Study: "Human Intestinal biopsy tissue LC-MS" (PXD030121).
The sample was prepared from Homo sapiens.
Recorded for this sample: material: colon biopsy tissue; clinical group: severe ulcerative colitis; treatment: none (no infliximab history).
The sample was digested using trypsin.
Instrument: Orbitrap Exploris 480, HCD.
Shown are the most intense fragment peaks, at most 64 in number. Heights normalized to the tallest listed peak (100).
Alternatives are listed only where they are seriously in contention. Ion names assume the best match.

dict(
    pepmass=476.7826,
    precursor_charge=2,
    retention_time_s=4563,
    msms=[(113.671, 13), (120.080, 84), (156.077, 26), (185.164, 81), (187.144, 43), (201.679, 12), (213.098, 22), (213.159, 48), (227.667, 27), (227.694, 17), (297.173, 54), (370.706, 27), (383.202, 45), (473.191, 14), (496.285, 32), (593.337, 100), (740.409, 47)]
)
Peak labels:
156.077 → y1
213.098 → y2
383.202 → y4
496.285 → y5
593.337 → y6
297.173 → y6++
740.409 → y7
370.706 → y7++
213.159 → b2
185.164 → a2
120.080 → imm(F)
Top candidate: VLFPLGLGH [99%]
Molecular formula: C47H73N11O10
Protein match: Ubiquinone biosynthesis monooxygenase COQ6, mitochondrial (COQ6, Q9Y2Z9)
Location: 344-352
Cleavage: one end was not made by the enzyme
Stretches of unproven order: V1-L2, G6-L7